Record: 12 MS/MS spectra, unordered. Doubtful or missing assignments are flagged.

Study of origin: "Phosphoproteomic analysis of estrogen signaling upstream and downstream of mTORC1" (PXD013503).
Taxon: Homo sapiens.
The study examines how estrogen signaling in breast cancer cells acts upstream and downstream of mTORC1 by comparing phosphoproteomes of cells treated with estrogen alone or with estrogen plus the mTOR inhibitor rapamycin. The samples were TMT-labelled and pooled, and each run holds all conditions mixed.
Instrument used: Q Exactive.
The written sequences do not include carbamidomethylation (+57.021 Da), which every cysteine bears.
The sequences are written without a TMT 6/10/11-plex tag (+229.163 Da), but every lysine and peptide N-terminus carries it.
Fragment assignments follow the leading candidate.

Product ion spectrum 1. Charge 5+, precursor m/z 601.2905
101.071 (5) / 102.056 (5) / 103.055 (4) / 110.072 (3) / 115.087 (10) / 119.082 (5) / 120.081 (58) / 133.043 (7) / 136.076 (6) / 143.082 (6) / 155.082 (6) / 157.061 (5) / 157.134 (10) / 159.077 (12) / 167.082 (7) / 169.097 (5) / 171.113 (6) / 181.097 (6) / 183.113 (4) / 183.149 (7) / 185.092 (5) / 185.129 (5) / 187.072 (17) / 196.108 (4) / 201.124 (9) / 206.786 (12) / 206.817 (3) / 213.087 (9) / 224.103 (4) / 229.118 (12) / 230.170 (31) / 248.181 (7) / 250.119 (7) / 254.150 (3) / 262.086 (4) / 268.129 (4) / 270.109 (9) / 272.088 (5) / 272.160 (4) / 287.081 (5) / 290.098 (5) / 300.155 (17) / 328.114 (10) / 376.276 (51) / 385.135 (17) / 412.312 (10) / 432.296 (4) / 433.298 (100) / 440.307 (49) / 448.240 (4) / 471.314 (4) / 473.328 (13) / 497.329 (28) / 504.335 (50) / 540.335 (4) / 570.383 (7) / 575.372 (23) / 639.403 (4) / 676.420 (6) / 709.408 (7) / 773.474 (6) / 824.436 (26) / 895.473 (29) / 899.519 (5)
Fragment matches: none
Peptide call: no confident match

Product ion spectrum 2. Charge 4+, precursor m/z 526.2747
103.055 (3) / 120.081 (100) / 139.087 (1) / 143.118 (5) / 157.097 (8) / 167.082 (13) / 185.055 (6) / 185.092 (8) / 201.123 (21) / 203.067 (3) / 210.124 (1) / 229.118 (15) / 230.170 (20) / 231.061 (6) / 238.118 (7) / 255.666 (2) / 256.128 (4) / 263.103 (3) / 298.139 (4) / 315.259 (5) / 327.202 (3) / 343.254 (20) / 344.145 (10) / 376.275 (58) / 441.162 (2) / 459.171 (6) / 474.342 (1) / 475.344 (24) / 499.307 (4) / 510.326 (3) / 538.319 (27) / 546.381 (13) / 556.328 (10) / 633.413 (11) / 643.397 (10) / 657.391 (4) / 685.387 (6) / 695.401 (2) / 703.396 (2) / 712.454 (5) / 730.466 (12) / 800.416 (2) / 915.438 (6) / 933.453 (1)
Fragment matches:
ion	m/z
y_1 +K	376.275
y_2 +V	475.344
y_3 +A	546.381
y_4 +S	633.413
y_5 +P	730.466
b_1 +L	343.254
y_5-H2O	712.454
b_3-H3PO4	499.307
b_4-H3PO4	556.328
b_5-H3PO4	703.396
b_7-H3PO4	933.453
a_1	315.259
int. PS-CO	157.097
int. PS-H2O	167.082
int. PS	185.092
int. DI-CO	201.123
int. DD-CO	203.067
int. DI	229.118
int. DD	231.061
int. PSA-H2O	238.118
int. PSA	256.128
int. FD	263.103
int. DDI	344.145
int. DDID	459.171
immonium F	120.081
whole tag	230.170
Peptide call: LSS(+79.97)GFDDIDLPSAVK
Posterior probability: 60%
Runners-up: LS(+79.97)SGFDDIDLPSAVK (40%)

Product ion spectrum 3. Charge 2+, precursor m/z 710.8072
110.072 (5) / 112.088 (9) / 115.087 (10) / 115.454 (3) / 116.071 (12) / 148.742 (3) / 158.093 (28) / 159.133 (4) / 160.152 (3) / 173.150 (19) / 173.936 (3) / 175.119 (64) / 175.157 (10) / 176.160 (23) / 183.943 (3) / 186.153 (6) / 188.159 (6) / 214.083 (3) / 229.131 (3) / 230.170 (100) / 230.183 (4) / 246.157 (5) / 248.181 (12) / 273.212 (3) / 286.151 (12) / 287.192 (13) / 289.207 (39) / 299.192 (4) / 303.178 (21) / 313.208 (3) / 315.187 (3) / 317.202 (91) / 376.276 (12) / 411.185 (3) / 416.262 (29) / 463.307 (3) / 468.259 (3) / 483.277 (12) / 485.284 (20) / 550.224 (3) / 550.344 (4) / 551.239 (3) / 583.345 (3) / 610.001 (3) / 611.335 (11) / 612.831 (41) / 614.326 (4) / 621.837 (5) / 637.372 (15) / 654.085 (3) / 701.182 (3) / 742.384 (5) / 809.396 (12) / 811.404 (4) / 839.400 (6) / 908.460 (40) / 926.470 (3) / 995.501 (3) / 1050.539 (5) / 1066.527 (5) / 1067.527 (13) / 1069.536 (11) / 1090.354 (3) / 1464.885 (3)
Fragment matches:
ion	m/z
y_1 +R	175.119
y_2 +A	246.157
y_3 +G	303.178
y_4 +I	416.262
b_1 +S	317.202
y_1-NH3	158.093
y_2-NH3	229.131
y_3-NH3	286.151
y_5-H3PO4	485.284
y_6-H3PO4	614.326
y_7-H3PO4	742.384
b_3-H3PO4	483.277
b_4-H3PO4	611.335
a_1	289.207
immonium R-NH3	112.088
whole tag	230.170
Peptide call: SPS(+79.97)QES(+79.97)IGAR
Posterior probability: 55%
Runners-up: S(+79.97)PSQES(+79.97)IGAR (45%)

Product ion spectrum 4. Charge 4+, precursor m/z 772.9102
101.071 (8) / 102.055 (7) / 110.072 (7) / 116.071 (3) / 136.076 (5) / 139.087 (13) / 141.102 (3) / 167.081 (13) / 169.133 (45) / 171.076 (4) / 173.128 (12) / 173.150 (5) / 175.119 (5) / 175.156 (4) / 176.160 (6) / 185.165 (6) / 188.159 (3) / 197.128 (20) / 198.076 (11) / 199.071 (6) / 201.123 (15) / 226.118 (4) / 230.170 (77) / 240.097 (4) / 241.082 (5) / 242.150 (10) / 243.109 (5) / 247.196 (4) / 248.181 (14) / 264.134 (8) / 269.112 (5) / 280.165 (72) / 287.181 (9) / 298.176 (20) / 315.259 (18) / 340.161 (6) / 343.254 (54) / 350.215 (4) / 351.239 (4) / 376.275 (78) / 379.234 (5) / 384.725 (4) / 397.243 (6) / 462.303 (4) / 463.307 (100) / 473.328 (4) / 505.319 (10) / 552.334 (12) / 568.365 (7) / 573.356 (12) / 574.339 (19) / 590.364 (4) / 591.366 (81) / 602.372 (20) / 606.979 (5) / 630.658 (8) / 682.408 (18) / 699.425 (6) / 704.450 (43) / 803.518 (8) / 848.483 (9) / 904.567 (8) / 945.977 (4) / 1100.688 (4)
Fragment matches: none
Peptide call: no confident match

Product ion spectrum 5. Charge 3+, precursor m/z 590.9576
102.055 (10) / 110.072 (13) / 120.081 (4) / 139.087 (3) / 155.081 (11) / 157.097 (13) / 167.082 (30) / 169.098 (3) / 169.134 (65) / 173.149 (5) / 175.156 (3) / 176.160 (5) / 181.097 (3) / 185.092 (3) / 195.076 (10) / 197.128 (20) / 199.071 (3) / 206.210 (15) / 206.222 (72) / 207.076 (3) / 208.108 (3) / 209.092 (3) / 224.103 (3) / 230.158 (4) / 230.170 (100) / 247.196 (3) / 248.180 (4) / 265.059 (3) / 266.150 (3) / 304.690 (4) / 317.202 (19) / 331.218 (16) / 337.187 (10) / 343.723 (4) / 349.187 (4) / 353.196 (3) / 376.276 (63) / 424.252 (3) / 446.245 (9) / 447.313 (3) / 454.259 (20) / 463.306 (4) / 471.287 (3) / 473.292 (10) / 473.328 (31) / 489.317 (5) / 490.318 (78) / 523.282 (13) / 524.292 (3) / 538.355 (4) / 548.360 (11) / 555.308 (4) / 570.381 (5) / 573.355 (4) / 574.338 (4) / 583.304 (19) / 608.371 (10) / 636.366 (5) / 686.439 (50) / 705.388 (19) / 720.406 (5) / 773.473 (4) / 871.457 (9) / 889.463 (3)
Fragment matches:
ion	m/z
y_1 +K	376.276
y_2 +N	490.318
y_4 +PV	686.439
y_4²⁺	343.723
y_5 +S	773.473
b_1 +S	317.202
b_2 +H	454.259
y_2-NH3	473.292
b_3-H3PO4	523.282
b_4-H3PO4	636.366
immonium H	110.072
whole tag	230.170
b_3-H3PO4 iso1	524.292
Peptide call: SHS(+79.97)LS(+79.97)PSPVNK
Posterior probability: 90%
PTMs: phosphorylation on S3 and phosphorylation on S5

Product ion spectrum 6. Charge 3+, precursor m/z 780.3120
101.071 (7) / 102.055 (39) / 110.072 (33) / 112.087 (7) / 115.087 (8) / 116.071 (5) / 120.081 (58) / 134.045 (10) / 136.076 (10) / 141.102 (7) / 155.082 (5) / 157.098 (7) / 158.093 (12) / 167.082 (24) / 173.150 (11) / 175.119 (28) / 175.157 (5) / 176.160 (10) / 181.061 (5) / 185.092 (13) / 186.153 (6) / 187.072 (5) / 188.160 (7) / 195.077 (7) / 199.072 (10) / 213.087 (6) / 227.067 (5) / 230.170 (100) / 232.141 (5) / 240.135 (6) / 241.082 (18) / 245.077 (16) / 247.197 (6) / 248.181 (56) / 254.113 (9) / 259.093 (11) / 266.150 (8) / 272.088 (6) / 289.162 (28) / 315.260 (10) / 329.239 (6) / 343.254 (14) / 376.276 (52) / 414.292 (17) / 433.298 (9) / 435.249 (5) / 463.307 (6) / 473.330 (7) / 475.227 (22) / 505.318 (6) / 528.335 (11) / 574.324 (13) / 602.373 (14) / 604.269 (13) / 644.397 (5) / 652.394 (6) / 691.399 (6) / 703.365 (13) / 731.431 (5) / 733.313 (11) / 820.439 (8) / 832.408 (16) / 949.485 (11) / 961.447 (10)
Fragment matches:
ion	m/z
y_1 +R	175.119
y_2 +G	232.141
y_3 +G	289.162
y_5 +GE	475.227
y_6 +E	604.269
y_7 +E	733.313
b_1 +I	343.254
b_2 +A	414.292
b_3 +C	574.324
b_4 +E	703.365
b_5 +E	832.408
b_6 +E	961.447
y_1-NH3	158.093
a_1	315.260
immonium E	102.055
immonium R-NH3	112.087
immonium F	120.081
whole tag	230.170
Peptide call: IACEEEFSDS(+79.97)EEEGEGGR
Posterior probability: 55%
Runners-up: IACEEEFS(+79.97)DSEEEGEGGR (40%)

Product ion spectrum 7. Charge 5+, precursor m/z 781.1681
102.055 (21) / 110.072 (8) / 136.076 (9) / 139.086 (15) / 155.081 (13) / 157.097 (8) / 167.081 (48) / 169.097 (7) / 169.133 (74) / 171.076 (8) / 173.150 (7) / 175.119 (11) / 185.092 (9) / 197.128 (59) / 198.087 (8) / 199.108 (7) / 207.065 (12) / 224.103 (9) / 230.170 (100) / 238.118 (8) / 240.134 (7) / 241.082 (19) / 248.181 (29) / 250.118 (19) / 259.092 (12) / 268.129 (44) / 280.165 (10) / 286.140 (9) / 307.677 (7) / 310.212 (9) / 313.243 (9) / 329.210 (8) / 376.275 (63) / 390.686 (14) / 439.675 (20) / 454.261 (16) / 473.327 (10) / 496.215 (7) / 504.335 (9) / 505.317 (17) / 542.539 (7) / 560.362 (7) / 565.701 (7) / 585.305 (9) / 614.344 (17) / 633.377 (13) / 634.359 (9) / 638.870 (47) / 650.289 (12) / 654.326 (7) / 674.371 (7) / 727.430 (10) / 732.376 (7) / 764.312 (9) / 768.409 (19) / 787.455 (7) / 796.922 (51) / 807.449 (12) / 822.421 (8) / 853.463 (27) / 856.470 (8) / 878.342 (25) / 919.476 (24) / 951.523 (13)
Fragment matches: none
Peptide call: none found

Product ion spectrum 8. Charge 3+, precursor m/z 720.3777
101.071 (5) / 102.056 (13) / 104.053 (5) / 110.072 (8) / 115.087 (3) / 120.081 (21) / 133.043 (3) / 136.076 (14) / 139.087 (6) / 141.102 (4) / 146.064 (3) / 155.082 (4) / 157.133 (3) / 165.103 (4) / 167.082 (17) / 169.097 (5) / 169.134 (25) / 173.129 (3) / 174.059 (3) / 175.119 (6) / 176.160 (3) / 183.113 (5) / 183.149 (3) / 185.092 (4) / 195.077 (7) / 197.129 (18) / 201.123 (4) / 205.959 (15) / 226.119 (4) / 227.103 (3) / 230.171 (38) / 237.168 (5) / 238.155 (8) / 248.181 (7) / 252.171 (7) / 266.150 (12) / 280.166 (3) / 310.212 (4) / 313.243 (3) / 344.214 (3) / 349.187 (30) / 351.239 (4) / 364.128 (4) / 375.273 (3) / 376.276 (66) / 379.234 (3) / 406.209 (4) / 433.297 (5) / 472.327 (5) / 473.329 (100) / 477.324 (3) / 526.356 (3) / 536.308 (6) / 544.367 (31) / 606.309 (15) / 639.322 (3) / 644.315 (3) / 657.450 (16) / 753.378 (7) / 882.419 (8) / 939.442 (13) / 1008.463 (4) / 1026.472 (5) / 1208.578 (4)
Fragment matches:
ion	m/z
y_1 +K	376.276
y_2 +P	473.329
y_2²⁺	237.168
y_3 +A	544.367
y_4 +I	657.450
b_1 +N	344.214
b_3 +FD	606.309
b_4 +F	753.378
b_5 +E	882.419
b_6 +G	939.442
b_7 +S	1026.472
y_3-H2O	526.356
b_7-H2O	1008.463
b_9-H3PO4	1208.578
int. AP-CO	141.102
int. AP	169.097
int. PV-CO	169.134
int. SL-CO	173.129
int. SL-H2O	183.113
int. PV	197.129
int. SL	201.123
int. PVI	310.212
int. S(+79.97)PV	364.128
immonium E	102.056
immonium F	120.081
whole tag	230.171
Peptide call: NFDFEGSLS(+79.97)PVIAPK
Posterior probability: 98%
PTMs: phosphorylation on S9

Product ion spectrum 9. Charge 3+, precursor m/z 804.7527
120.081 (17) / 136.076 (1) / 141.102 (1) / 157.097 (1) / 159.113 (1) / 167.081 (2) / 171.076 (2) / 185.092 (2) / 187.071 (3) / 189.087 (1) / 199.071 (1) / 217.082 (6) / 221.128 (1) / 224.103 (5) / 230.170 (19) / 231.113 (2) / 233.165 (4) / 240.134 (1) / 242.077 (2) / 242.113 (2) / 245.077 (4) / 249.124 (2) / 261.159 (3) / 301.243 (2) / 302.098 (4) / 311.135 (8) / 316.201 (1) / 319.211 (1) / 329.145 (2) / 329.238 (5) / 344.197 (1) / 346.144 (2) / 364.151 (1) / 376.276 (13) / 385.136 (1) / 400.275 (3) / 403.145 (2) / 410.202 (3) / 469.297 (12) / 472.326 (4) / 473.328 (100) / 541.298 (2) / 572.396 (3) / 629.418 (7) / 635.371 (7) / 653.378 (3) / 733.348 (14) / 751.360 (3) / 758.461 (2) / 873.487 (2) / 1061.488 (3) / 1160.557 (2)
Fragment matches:
ion	m/z
y_1 +K	376.276
y_2 +P	473.328
y_3 +V	572.396
y_4 +G	629.418
y_5 +E	758.461
y_6 +D	873.487
b_1 +V	329.238
b_2 +A	400.275
b_5 +S(+79.97)PS	751.360
b_3-H3PO4	469.297
b_5-H3PO4	653.378
b_5-H2O	733.348
b_9-H2O	1061.488
b_10-H2O	1160.557
a_1	301.243
int. GV	157.097
int. PS-H2O	167.081
int. PS	185.092
int. EG	187.071
int. TD-CO	189.087
int. TD-H2O	199.071
int. TD	217.082
int. FT-CO	221.128
int. PSG-H2O	224.103
int. FT-H2O	231.113
int. LF-CO	233.165
int. PSG	242.113
int. DE	245.077
int. FT	249.124
int. LF	261.159
int. DEG	302.098
int. SPSG	329.145
int. FTD-H2O	346.144
int. FTD	364.151
int. TDEG	403.145
int. PSGSVL	541.298
immonium F	120.081
whole tag	230.170
Peptide call: VAS(+79.97)PSPSGSVLFTDEGVPK
Posterior probability: 95%
PTMs: phosphorylation on S3

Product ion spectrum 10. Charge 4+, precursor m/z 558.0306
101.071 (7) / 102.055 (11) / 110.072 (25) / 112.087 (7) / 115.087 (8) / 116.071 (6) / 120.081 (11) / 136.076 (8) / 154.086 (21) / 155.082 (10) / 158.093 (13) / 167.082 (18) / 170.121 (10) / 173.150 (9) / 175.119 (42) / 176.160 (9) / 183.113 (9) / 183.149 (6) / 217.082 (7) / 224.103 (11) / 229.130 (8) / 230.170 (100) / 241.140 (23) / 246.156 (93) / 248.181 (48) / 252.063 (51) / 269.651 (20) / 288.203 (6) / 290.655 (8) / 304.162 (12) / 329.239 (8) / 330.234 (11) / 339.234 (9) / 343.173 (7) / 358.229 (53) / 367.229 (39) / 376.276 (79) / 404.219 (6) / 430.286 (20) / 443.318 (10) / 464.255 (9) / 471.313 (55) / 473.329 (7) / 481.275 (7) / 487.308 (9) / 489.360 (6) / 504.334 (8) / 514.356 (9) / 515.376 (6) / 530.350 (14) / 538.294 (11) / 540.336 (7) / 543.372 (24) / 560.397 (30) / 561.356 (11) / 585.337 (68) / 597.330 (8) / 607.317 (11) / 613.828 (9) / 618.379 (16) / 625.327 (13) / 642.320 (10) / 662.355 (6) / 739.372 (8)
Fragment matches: none
Peptide call: no peptide assigned

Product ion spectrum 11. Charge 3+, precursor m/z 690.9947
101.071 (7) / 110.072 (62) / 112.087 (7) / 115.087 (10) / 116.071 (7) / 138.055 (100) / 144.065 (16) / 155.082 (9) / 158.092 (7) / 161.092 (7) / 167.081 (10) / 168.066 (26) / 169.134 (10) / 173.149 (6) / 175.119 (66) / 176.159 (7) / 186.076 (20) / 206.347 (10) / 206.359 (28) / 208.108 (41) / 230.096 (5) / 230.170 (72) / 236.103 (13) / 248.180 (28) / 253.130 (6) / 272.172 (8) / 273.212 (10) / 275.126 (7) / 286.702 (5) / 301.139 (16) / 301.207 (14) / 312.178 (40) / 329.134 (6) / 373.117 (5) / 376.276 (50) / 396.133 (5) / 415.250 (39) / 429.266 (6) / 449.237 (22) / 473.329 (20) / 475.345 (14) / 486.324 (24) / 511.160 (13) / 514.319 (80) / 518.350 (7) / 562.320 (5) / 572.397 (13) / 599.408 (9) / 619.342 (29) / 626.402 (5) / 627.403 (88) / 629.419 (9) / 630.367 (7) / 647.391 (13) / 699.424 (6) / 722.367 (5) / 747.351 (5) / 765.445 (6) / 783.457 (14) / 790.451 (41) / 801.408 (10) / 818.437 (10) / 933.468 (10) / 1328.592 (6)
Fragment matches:
ion	m/z
y_1 +R	175.119
y_2 +H	312.178
y_3 +H	449.237
y_4 +L	562.320
y_5 +G	619.342
y_7 +QA	818.437
y_8 +D	933.468
b_1 +A	301.207
b_2 +N	415.250
b_3 +V	514.319
b_4 +L	627.403
y_1-NH3	158.092
y_7-NH3	801.408
b_6-H3PO4	783.457
a_1	273.212
a_3	486.324
a_4	599.408
int. HH	275.126
int. PCD	373.117
immonium Q	101.071
immonium H	110.072
immonium R-NH3	112.087
whole tag	230.170
Peptide call: ANVLSS(+79.97)PCDQAGLHHR
Posterior probability: 65%
Runners-up: ANVLS(+79.97)SPCDQAGLHHR (35%)

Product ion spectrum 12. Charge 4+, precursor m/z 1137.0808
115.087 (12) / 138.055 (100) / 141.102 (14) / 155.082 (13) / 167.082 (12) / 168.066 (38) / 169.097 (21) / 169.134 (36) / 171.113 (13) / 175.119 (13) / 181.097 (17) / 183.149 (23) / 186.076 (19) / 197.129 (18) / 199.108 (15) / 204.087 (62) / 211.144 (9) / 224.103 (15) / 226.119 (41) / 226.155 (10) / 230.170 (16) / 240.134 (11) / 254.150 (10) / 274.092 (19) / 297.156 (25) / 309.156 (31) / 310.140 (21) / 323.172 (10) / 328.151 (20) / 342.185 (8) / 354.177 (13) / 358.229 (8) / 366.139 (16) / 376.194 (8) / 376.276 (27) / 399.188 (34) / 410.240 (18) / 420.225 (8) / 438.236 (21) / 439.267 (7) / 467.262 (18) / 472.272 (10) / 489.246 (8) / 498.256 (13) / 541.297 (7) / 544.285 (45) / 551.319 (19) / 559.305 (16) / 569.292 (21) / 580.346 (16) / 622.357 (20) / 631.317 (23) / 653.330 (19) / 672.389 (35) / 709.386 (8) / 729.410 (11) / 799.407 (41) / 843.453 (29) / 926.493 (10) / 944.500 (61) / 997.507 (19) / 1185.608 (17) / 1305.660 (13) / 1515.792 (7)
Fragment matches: none
Peptide call: unassigned